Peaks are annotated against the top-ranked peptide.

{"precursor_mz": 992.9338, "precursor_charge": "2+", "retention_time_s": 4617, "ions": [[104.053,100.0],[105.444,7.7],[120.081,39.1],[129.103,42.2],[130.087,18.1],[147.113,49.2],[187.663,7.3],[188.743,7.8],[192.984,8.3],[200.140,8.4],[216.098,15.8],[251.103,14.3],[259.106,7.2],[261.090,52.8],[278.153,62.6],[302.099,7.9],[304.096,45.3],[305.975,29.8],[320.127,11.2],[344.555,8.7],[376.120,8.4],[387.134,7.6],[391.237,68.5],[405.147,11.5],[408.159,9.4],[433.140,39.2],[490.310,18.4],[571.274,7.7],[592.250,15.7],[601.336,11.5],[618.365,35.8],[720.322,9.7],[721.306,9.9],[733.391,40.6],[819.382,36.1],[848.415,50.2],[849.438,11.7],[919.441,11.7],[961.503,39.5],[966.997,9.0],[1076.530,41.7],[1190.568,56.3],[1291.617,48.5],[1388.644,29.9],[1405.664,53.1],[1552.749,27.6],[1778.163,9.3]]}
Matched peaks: 147.113 [y1 +K]; 278.153 [y2 +M]; 391.237 [y3 +L]; 490.310 [y4 +V]; 618.365 [y5 +Q]; 733.391 [y6 +D]; 848.415 [y7 +D]; 961.503 [y8 +L]; 1076.530 [y9 +D]; 1190.568 [y10 +N]; 1291.617 [y11 +T]; 1405.664 [y12 +N]; 1552.749 [y13 +F]; 304.096 [b3 +GDM]; 433.140 [b4 +E]; 129.103 [y1-H2O]; 130.087 [y1-NH3]; 601.336 [y5-NH3]; 1388.644 [y12-NH3]; 405.147 [a4]; 216.098 [NT internal]; 261.090 [ME internal]; 376.120 [DME internal]; 408.159 [MEF internal]; 104.053 [imm M]; 120.081 [imm F]
Potential peptides:
1) GDMEFNTNDLDDQVLMK, probability 0.99
Molecular formula: C82H129N21O32S2
Calculated monoisotopic mass: 1983.8554 Da
Error: -1.2 ppm
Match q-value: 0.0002
Organism: Clostridioides difficile
Observed mass: 1983.853 Da
Residues the ladder does not order: G1-M3

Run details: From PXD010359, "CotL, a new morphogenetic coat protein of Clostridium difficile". The sample derives from Clostridioides difficile 630. Sample conditions: strain: 630; material: spores; extract: total spore proteins, urea 8 M. Proteins were subjected to digestion with trypsin. Fragmentation was carried out by HCD, with Q Exactive HF as the instrument.